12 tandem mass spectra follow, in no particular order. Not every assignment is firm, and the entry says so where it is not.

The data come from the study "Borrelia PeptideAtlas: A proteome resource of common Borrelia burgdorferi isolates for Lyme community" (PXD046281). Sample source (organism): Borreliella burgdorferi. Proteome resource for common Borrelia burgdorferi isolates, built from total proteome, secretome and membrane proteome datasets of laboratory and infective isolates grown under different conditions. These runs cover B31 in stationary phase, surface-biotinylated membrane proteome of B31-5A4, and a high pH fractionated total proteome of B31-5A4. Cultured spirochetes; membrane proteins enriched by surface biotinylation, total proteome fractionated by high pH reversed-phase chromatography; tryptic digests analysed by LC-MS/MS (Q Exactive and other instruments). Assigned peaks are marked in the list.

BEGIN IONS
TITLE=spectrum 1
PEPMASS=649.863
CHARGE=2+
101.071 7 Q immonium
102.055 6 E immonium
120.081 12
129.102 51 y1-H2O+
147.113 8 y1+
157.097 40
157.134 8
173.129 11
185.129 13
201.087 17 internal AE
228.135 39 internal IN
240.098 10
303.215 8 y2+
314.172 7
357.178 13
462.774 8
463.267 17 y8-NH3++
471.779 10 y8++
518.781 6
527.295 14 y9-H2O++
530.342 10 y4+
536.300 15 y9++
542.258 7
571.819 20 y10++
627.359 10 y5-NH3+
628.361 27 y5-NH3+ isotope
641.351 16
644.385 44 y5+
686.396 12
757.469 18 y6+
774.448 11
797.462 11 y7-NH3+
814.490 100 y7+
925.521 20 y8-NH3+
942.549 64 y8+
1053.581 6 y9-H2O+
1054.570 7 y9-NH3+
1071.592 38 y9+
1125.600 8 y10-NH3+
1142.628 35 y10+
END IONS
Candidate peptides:
1. (+42.01)-LAEQGINNLRK isolated at M+1 [90%]

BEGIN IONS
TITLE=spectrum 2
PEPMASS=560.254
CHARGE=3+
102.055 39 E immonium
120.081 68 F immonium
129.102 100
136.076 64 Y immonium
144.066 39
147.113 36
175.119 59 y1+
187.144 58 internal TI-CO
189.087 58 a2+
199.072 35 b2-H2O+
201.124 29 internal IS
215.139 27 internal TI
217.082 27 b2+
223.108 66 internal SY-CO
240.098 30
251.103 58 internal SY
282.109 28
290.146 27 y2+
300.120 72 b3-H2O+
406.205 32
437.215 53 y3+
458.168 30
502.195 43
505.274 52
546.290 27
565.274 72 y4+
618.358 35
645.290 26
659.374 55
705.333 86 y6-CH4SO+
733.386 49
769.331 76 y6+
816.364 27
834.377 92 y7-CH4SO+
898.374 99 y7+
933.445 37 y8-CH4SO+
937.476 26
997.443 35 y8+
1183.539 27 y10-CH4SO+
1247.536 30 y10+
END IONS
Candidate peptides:
1. DTTISYVEGM(+15.99)QFDR isolated at M+1 [99%]

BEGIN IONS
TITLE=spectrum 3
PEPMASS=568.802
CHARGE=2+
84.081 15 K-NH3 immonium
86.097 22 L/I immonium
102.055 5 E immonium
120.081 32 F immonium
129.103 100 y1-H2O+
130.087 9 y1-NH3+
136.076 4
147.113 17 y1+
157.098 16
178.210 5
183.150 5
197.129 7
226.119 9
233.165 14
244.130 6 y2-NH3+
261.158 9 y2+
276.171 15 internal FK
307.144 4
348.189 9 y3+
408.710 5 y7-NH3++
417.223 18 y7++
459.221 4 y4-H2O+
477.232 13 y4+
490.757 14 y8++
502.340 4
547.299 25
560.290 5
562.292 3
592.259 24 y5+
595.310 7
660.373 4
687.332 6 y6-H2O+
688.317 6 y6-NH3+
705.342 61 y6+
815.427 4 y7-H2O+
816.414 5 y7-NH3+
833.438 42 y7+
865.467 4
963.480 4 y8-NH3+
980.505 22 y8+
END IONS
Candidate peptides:
1. (+42.01)-LFKLDESNK isolated at M+1 [90%]

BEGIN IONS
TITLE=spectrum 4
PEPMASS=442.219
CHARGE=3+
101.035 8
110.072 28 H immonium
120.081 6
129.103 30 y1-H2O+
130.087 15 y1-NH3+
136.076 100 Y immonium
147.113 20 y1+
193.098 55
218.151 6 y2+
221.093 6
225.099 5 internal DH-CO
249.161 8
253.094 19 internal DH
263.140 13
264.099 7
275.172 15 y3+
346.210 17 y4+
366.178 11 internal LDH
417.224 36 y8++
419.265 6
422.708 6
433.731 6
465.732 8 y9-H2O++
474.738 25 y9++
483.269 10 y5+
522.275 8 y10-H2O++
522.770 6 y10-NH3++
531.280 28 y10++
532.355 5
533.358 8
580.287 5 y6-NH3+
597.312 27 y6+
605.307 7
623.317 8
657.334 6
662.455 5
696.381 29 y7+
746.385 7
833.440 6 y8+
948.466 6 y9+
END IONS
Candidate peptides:
1. (+42.01)-GYLDHVNHAGAK isolated at M+1 [99%]

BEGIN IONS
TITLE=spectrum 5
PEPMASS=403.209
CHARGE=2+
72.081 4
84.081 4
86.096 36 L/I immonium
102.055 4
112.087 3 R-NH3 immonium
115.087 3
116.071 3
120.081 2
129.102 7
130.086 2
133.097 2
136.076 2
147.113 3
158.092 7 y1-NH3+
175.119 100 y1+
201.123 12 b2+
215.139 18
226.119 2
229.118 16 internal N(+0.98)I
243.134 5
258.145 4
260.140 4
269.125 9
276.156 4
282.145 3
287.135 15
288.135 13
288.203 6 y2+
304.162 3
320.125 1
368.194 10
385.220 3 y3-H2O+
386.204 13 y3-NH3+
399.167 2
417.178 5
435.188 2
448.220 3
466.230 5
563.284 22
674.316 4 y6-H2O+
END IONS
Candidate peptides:
1. LSDSN(+0.98)IR [80%]
2. LSDSNIR isolated at M+1 [10%]
Deamidation and a 13C precursor both add about 1 Da.

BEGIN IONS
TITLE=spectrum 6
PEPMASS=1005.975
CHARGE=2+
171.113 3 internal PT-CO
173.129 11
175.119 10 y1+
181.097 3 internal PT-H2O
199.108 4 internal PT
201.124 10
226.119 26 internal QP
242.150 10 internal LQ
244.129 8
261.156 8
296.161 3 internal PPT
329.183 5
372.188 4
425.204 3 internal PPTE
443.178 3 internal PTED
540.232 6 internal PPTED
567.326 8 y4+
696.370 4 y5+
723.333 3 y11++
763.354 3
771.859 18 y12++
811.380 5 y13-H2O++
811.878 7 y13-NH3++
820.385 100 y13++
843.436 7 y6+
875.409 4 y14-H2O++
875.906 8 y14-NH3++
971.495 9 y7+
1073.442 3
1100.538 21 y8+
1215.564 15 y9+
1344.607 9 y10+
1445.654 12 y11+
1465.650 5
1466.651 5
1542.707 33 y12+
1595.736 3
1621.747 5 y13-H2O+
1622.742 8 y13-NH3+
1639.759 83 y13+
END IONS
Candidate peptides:
1. (+42.01)-SLQPPTEDEQFETYKR isolated at M+1 [90%]
2. (+42.01)-SLQ(+0.98)PPTEDEQFETYKR [10%]
Deamidation and a 13C precursor both add about 1 Da.

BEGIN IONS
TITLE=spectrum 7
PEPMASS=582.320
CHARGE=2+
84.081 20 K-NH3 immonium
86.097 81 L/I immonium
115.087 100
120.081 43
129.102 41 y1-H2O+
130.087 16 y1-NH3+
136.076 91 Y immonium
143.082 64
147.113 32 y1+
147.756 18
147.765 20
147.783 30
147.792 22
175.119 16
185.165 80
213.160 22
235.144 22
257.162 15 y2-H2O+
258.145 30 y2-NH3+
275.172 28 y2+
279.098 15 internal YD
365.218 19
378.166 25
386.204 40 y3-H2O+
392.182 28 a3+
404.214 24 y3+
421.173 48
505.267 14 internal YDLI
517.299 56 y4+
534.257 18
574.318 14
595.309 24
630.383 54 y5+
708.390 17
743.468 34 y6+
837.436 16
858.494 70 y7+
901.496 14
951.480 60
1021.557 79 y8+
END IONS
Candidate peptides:
1. (+42.01)-VYDLILEQK isolated at M+1 [99%]

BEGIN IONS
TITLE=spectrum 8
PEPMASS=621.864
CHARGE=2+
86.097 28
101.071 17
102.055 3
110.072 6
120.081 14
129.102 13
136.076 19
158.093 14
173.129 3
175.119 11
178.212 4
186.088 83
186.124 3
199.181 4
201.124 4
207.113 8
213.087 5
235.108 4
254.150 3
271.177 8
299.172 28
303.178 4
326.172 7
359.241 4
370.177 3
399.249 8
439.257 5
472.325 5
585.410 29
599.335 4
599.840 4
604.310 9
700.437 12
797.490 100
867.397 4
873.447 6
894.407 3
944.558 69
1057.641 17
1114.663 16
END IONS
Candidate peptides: none found

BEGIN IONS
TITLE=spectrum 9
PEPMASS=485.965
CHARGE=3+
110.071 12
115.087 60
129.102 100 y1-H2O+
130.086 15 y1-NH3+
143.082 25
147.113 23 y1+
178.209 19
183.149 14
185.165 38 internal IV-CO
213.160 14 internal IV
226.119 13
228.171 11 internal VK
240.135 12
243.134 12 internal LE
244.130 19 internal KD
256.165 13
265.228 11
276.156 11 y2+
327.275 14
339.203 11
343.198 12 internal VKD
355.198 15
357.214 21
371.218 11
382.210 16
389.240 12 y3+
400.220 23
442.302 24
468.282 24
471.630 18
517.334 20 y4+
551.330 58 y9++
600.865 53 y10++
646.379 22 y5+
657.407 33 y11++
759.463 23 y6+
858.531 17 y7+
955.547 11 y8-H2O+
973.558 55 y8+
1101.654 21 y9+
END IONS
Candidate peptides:
1. (+42.01)-VIVKDVLEKLEK isolated at M+1 [90%]

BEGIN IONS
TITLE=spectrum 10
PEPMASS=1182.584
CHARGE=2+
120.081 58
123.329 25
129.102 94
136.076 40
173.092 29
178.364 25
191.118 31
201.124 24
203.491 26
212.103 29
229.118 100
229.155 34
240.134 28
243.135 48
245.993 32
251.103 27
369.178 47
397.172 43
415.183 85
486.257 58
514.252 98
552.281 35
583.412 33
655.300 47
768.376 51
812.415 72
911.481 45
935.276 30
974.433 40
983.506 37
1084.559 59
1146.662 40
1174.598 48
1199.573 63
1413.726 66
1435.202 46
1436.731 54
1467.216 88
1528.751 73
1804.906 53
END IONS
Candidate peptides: no reliable match

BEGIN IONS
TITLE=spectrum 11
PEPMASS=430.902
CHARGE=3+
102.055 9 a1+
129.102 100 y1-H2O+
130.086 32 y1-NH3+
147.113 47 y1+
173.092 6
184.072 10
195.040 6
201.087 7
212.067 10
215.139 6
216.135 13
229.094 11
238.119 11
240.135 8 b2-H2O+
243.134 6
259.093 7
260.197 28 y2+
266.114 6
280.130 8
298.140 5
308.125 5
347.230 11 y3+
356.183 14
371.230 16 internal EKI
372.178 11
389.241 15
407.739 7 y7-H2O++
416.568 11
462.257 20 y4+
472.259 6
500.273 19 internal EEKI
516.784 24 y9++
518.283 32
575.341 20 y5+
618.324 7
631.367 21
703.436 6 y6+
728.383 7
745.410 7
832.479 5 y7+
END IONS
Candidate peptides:
1. (+42.01)-SKAEEKIDSIK isolated at M+1 [99%]

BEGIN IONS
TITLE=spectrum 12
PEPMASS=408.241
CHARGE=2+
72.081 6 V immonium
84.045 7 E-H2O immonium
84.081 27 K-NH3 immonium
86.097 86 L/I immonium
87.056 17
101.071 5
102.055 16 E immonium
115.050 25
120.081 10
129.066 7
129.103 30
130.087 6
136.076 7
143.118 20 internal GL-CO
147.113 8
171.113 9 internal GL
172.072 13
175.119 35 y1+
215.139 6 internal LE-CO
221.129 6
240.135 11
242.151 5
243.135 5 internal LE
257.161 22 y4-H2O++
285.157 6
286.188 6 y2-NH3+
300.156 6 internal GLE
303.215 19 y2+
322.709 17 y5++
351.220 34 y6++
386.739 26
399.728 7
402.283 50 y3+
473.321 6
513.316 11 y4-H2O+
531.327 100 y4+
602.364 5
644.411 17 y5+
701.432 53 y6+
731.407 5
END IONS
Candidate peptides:
1. (+42.01)-AGLEVKR isolated at M+1 [90%]